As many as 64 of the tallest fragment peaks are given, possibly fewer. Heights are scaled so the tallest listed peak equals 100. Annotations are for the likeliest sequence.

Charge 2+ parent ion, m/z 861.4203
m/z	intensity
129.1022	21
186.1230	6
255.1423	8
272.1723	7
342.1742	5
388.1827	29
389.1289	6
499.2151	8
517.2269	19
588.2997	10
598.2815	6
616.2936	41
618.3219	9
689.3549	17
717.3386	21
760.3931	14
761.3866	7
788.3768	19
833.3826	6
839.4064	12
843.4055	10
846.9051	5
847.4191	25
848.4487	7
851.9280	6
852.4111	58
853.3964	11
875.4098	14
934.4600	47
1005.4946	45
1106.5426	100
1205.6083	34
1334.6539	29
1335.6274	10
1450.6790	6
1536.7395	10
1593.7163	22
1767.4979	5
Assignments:
y2+ +PR	272.1723
y6+	618.3219
y7+ +A	689.3549
y8+ +A	760.3931
y9+ +S	847.4191
y10+ +S	934.4600
y11+ +A	1005.4946
y12+ +T	1106.5426
y13+ +V	1205.6083
y14+ +E	1334.6539
y17+ +GSD	1593.7163
b2+ +KG	186.1230
b4+ +SD	388.1827
b5+ +E	517.2269
b6+ +V	616.2936
b7+ +T	717.3386
b8+ +A	788.3768
b9+ +S	875.4098
b16+	1450.6790
y3-NH3+	342.1742
b3-H2O+	255.1423
b5-H2O+	499.2151
b6-H2O+	598.2815
a6+	588.2997
p-H2O++	852.4111
int(GSDE)	389.1289
Proposed sequence: KGSDEVTASSAATGTSPR (0.99)
Modified residues: none
Mass error: +1.9 ppm
Backbone bonds with an ion: 12 of 17
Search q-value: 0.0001
Protein match: Calpastatin (Cast, P27321)
Location: 42-59
Order not shown by the fragments: S3-D4, T13-S16, P17-R18

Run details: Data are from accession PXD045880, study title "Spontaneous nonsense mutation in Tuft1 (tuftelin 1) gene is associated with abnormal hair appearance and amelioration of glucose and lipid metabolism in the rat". Sample organism: Rattus norvegicus. Recorded for this sample: strain: BXH6 recombinant inbred; material: liver; genotype: Tuft1 nonsense mutant. The protein sample was treated with trypsin for digestion. The instrument in this experiment was Orbitrap Exploris 480; ions were fragmented by HCD.